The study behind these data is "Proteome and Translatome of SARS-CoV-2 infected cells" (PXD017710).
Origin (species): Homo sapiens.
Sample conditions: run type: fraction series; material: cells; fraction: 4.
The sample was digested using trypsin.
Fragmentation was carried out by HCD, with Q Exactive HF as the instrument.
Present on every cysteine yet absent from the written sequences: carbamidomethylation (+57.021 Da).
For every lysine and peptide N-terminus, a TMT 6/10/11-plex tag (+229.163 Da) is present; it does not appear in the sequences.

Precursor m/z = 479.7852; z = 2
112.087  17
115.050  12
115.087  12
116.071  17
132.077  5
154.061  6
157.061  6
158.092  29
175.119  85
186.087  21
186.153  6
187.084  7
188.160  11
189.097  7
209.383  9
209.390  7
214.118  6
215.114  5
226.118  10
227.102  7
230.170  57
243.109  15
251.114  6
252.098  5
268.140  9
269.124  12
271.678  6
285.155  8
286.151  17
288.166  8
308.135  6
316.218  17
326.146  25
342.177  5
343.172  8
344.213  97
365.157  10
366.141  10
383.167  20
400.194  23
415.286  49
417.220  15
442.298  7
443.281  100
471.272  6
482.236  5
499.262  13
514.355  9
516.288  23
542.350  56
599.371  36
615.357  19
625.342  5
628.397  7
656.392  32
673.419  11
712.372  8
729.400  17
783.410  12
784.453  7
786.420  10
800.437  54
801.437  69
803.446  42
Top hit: NVVGGQR (confidence 0.99)
Modified residues: only the fixed ones; Chemical formula: C37[13C]4H72N13[15N]O12; Theoretical neutral mass: 957.5559 Da; Matched intensity: 62%; Bond coverage: 6 of 6; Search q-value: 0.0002; Protein match: 14-3-3 protein sigma (SFN, P31947); Position in protein: 50-56
Annotated peaks:
mz,ion
112.09,immonium R-NH3
115.05,internal-GG
158.09,y1-NH3
175.12,y1
186.09,internal-GQ
214.12,internal-VGG
230.17,cleaved tag
243.11,internal-GGQ
286.15,y2-NH3
316.22,a1
342.18,internal-VGGQ
343.17,y3-NH3
344.21,b1
400.19,y4-NH3
415.29,a2
417.22,y4
443.28,b2
471.27,p-NH3^2
499.26,y5-NH3
514.36,a3
516.29,y5
542.35,b3
599.37,b4
615.36,y6
628.40,a5
656.39,b5
784.45,b6